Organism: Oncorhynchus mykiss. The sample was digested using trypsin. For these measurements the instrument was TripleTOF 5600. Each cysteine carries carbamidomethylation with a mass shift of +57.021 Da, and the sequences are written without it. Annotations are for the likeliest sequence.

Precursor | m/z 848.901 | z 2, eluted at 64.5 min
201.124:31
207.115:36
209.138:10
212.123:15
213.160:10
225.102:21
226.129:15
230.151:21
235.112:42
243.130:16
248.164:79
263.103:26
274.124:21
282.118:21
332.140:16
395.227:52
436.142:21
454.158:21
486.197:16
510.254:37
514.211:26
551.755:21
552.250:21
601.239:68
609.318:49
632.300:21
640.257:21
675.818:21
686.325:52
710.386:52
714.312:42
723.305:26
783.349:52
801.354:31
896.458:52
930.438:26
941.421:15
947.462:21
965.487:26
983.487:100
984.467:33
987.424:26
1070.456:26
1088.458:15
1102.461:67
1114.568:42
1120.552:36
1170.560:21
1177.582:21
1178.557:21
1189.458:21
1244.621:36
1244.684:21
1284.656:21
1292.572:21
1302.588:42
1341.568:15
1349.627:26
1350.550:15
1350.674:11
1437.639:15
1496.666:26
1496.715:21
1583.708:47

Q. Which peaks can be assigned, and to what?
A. 201.124 [b2], 230.151 [y2-18], 248.164 [y2], 263.103 [internal DF], 282.118 [internal GHS], 395.227 [y3], 510.254 [y4], 609.318 [y5], 686.325 [a7], 710.386 [y6], 714.312 [b7], 783.349 [b8-18], 801.354 [b8], 896.458 [y7], 965.487 [y8-18], 983.487 [y8], 987.424 [b9], 1070.456 [b10-18], 1088.458 [b10], 1120.552 [y9], 1177.582 [y10], 1292.572 [y11], 1302.588 [b12], 1349.627 [y12], 1496.666 [y13], 1583.708 [y14]

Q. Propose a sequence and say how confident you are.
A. LSFGDGHSWTVDFTK
Est. probability: 0.99

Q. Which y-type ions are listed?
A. y2, y3, y4, y5, y6, y7, y8, y9, y10, y11, y12, y13 and y14.

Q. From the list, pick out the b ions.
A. b2, b7, b8, b9, b10 and b12.

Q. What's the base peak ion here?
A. The m/z 983.487 peak is y8, meaning the last 8 residues (SWTVDFTK), charge 1+.